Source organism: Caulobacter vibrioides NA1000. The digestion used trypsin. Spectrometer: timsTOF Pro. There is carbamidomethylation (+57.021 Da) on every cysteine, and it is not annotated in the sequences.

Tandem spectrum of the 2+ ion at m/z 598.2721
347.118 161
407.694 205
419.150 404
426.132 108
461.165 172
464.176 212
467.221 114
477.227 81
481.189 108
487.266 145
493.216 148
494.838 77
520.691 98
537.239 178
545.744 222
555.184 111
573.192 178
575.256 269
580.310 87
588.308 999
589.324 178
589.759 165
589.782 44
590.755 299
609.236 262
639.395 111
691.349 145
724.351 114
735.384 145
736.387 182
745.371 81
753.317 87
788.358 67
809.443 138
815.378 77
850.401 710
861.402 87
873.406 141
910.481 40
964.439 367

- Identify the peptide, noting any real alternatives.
  SGSNDFTFALH, probability 99%

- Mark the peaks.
  588.31: y5
850.40: y7
964.44: y8
545.74: y10-H2O++
464.18: internal-SNDF
461.17: b5
589.76: parent-NH3++
487.27: y4
735.38: y6

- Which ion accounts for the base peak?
  The ion y5 accounts for m/z 588.308: the last 5 residues (TFALH), charge 1+.

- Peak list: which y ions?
  y4, y5, y6, y7 and y8.